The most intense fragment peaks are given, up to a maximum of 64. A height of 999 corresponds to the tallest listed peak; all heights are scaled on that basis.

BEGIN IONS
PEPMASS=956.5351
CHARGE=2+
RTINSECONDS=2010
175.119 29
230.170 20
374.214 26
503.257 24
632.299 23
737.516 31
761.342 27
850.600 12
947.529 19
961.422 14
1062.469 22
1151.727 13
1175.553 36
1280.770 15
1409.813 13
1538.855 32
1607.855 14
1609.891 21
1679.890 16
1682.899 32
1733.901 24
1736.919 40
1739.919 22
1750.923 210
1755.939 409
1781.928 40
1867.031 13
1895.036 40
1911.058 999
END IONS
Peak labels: 175.119 = y_1 | 374.214 = y_3 | 503.257 = y_4 | 632.299 = y_5 | 761.342 = y_6 | 961.422 = y_8 | 1062.469 = y_9 | 1175.553 = y_10 | 737.516 = b_1 | 850.600 = b_2 | 1151.727 = b_5 | 1280.770 = b_6 | 1409.813 = b_7 | 1538.855 = b_8 | 1609.891 = b_9 | 947.529 = prec-18^2
Proposed sequence: [TMTpro]-K[TMTpro]LTAEEEEAQR
Chance of being right: 99%
Other possibilities: none
Formula: C69[13C]14H140N18[15N]4O28
Mass error: -0.1 ppm
Share of listed intensity explained: 16%
Cleavages seen: 9 of 10
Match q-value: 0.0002
Protein match: Sodium/calcium exchanger 2 (Slc8a2, P48768)
Organism: Rattus norvegicus
Residues whose order the peaks leave open: A4-E5

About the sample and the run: The sample material stems from Rattus norvegicus. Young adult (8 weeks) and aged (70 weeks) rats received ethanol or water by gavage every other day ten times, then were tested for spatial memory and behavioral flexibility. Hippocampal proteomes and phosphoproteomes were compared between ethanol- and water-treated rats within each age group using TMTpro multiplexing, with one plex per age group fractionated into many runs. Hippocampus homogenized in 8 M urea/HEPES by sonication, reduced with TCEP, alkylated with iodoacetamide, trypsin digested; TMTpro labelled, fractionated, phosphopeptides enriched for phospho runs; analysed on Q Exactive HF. Cleavage enzyme: trypsin. The mass spectrometer was Q Exactive HF.